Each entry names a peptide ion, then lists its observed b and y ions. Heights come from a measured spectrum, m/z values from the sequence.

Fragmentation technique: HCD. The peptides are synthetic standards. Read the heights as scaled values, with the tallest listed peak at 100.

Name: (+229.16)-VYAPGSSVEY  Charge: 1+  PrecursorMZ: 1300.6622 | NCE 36
329.239	71	b1
492.302	100	b2
563.339	50	b3
660.392	2	b4
717.413	5	b5
738.330	8	y7
804.445	7	b6
809.368	1	y8
891.477	9	b7
990.546	2	b8
1119.588	1	b9

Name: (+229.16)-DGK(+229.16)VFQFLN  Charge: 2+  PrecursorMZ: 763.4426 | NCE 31
133.061	3	y1
246.145	2	y2
345.197	14	b1
393.213	1	y3
429.776	7	b4^2
503.310	13	b5^2
567.340	63	b6^2
640.874	100	b7^2
697.416	89	b8^2
759.477	4	b3
858.545	4	b4
1005.613	6	b5
1133.672	7	b6
1181.688	9	y8
1280.740	3	b7

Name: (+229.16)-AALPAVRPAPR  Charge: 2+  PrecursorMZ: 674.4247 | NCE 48
175.119	19	y1
272.172	10	y2
301.207	74	b1
343.209	5	y3
372.244	100	b2
440.262	27	y4
454.798	4	b7^2
485.328	55	b3
596.363	11	y5
653.418	22	b5
752.487	7	b6
863.521	5	y8
1173.731	6	b10

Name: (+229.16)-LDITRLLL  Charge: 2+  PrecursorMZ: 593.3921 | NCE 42
132.102	6	y1
245.186	16	y2
343.254	18	b1
414.761	60	b5^2
458.281	100	b2
471.303	14	b6^2
514.371	10	y4
527.845	14	b7^2
571.365	70	b3
615.419	28	y5
672.413	26	b4
728.503	64	y6
843.530	29	y7

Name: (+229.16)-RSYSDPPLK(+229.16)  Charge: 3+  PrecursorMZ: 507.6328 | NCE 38
237.155	1	b2^2
293.710	3	y3^2
342.236	5	y4^2
362.203	2	b4^2
376.276	9	y1
419.716	100	b5^2
468.243	2	b6^2
489.360	5	y2
586.413	13	y3
683.465	25	y4
838.426	4	b5

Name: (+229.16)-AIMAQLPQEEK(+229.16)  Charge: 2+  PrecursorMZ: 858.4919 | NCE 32
301.207	24	b1
376.276	18	y1
414.291	30	b2
430.240	2	y5^2
505.318	13	y2
545.332	26	b3
616.369	23	b4
634.361	7	y3
744.428	54	b5
762.419	3	y4
857.512	56	b6
859.472	100	y5
954.564	1	b7
972.556	22	y6
1082.623	4	b8
1100.615	12	y7
1171.652	17	y8
1211.666	4	b9
1302.693	20	y9
1340.708	5	b10
1415.777	9	y10

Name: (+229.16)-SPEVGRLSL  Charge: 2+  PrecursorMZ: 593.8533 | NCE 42
132.102	14	y1
219.134	35	y2
317.202	96	b1
332.218	3	y3
414.255	17	b2
428.248	58	b6^2
435.756	3	y8^2
484.790	5	b7^2
488.319	4	y4
528.306	20	b8^2
543.298	100	b3
545.341	12	y5
642.366	36	b4
644.409	40	y6
699.387	20	b5
773.452	8	y7
870.504	53	y8

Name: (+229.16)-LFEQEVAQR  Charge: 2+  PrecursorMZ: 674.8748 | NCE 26
175.119	48	y1
303.178	8	y2
343.254	71	b1
374.215	9	y3
473.283	83	y4
490.323	22	b2
619.365	58	b3
730.384	34	y6
747.424	9	b4
859.427	31	y7
876.466	100	b5
975.535	46	b6
1006.495	83	y8
1046.572	39	b7
1174.631	44	b8

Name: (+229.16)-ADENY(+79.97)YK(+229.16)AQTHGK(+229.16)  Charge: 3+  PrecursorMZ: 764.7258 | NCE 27
301.207	20	b1
376.276	17	y1
416.234	100	b2
433.297	46	y2
545.277	17	b3
570.356	37	y3
614.382	12	y7^2
659.320	9	b4
671.404	24	y4
695.914	8	y8^2
711.839	32	b7^2
747.358	44	b8^2
799.462	13	y5
811.387	31	b9^2
861.911	7	b10^2
870.500	14	y6
874.450	10	y10^2
938.972	12	y11^2

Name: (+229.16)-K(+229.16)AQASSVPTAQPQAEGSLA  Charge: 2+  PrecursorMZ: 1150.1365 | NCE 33
203.139	3	y2
290.171	1	y3
347.193	2	y4
476.235	4	y5
547.272	10	y6
587.428	17	b1
658.465	9	b2
664.901	16	b9^2
675.331	1	y7
700.419	25	b10^2
764.448	78	b11^2
772.384	76	y8
786.524	11	b3
812.975	2	b12^2
857.561	12	b4
877.004	13	b13^2
900.442	3	y9
912.523	9	b14^2
944.593	11	b5
977.044	11	b15^2
1005.555	4	b16^2
1031.625	37	b6
1049.071	6	b17^2
1105.613	2	b18^2
1130.693	100	b7
1169.580	11	y12
1227.746	1	b8
1328.794	10	b9
1399.831	18	b10
1527.890	41	b11

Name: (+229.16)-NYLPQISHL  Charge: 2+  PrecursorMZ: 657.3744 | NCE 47
269.161	22	y2
344.213	58	b1
356.193	6	y3
507.276	100	b2
620.361	65	b3
717.413	2	b4
845.472	10	b5

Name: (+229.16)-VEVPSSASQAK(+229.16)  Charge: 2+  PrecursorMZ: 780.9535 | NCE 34
329.239	34	b1
376.276	28	y1
447.313	17	y2
458.281	100	b2
502.782	5	y8^2
552.317	1	y9^2
557.350	69	b3
575.371	6	y3
654.402	1	b4
662.403	9	y4
733.441	4	y5
741.434	3	b5
820.473	4	y6
828.466	2	b6
899.504	3	b7
907.505	3	y7
986.536	4	b8
1004.557	48	y8
1103.626	6	y9
1114.594	2	b9
1185.631	2	b10
1232.668	6	y10